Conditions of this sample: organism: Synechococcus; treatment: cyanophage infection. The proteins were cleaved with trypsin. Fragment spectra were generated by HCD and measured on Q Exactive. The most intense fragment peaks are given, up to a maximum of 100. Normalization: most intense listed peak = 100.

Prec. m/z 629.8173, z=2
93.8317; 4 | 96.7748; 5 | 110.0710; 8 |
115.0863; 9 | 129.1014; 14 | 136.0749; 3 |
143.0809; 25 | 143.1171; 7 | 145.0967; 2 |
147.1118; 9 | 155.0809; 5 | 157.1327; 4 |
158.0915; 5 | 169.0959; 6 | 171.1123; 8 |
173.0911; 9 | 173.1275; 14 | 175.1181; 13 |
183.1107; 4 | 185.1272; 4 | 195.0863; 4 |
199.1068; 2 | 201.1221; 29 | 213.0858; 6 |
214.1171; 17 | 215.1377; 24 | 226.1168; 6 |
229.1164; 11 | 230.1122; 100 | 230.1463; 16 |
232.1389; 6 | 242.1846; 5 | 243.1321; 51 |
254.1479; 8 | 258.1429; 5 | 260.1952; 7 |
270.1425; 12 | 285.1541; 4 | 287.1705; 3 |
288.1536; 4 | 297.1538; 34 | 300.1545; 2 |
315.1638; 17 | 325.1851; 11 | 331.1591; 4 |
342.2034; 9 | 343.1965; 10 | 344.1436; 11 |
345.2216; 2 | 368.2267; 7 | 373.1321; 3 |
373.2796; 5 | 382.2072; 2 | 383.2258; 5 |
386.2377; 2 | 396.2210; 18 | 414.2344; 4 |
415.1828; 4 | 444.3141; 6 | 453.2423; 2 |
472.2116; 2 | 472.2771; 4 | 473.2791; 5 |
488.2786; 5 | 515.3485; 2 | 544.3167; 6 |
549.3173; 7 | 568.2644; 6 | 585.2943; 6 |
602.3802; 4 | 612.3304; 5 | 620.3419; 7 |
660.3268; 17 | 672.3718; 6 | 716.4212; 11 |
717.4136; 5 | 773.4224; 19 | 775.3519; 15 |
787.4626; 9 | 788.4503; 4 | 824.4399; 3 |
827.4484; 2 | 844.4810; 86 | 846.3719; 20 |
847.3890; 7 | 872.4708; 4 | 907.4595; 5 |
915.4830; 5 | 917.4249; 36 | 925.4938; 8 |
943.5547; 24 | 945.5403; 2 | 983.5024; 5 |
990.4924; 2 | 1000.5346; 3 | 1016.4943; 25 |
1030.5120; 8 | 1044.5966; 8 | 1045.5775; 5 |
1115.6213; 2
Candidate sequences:
- DLDAATQAQLGR, probability 90%
Modifications: none
Formula: C51H87N17O20
Theoretical neutral mass: 1257.6313 Da
Error: -9.0 ppm
Precursor neutral mass: 1257.620 Da
Cleavage: one end was not made by the enzyme
Order not shown by the fragments: D1-L2
Labelled peaks:
m/z 175.1181: y1
m/z 232.1389: y2
m/z 345.2216: y3
m/z 473.2791: y4
m/z 544.3167: y5
m/z 672.3718: y6
m/z 773.4224: y7
m/z 915.4830: y9
m/z 1030.5120: y10
m/z 229.1164: b2
m/z 344.1436: b3
m/z 415.1828: b4
m/z 158.0915: y1-NH3
m/z 201.1221: a2